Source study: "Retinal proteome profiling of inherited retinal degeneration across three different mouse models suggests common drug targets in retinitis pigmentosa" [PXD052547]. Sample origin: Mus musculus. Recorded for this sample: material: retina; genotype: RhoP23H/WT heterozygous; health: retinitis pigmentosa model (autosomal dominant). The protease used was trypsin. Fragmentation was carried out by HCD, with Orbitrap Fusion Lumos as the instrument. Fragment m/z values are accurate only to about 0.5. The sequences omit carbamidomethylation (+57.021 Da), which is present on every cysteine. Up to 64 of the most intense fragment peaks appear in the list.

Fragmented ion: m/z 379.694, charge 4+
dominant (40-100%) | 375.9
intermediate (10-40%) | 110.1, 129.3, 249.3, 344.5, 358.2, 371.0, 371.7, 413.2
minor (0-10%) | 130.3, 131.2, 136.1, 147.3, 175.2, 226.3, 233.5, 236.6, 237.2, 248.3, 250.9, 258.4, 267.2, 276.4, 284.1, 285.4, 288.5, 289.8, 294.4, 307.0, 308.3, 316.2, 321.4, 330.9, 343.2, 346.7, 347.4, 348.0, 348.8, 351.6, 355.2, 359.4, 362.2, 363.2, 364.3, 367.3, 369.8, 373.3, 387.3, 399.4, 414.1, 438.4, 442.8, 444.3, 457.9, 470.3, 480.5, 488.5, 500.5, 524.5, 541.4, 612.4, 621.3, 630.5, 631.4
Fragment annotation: 110.1: immonium H | 129.3: b(2)^2+ | 136.1: immonium Y | 147.3: y(1) | 399.4: y(7)^2+ | 413.2: y(3) | 442.8: y(8)^2+ | 500.5: y(9)^2+ | 541.4: y(4) | 630.5: y(11)^2+
Call: KKPYDSANAQHEK
Assignment confidence: firm, 99%
Mods: none
Molecular formula: C65H102N20O22
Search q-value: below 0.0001
Source protein: ELMO domain-containing protein 2 (Elmod2, Q8BGF6)
Protein's organism: Mus musculus
Observed mass: 1514.747 Da
Residues whose order the peaks leave open: P3-Y4, A7-A9, H11-E12